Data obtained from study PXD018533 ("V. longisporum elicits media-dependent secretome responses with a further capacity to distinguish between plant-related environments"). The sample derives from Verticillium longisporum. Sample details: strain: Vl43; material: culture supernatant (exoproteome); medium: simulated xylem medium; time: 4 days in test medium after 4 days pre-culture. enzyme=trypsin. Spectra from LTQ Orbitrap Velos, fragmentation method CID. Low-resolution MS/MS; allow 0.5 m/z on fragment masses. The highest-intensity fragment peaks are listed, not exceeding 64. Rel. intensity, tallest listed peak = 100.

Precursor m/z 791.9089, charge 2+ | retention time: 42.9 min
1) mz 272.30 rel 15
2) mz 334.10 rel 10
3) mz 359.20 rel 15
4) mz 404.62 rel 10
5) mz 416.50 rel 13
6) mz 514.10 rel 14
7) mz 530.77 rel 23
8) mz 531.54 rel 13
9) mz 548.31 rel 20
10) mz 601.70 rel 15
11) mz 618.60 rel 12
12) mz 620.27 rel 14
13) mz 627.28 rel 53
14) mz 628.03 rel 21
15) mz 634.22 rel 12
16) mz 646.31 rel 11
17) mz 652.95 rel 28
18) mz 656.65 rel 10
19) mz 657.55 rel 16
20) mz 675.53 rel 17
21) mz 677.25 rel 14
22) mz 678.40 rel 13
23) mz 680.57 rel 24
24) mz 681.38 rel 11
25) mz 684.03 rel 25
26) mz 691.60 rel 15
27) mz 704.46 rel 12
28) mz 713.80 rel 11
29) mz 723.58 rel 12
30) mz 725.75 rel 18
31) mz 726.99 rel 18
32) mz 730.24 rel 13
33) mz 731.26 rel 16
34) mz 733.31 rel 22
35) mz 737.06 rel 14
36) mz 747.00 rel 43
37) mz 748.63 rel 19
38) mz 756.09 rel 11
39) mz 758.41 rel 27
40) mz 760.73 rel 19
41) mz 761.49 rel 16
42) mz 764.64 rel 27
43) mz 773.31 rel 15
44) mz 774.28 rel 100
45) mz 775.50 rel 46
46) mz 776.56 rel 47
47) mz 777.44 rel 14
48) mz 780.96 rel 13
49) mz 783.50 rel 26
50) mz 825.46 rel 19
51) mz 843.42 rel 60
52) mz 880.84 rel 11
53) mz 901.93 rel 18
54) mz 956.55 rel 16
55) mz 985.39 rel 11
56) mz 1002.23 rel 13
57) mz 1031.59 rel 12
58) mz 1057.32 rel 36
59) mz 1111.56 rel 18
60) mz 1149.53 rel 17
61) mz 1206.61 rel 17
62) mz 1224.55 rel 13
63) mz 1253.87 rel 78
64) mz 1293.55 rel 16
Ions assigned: 272.30 (y2), 359.20 (y3), 627.28 (b6), 680.57 (y6), 681.38 (y6 iso1), 684.03 (y12++), 825.46 (y7-H2O), 843.42 (y7), 956.55 (y8), 1057.32 (y9), 1149.53 (b10-H2O), 1206.61 (b11-H2O), 1224.55 (b11), 1253.87 (y11)
Call: ESIPVTLYTYGSPR, secure
Modifications: none | Theoretical neutral mass: 1581.8039 Da | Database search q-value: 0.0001 | Precursor neutral mass: 1581.803 Da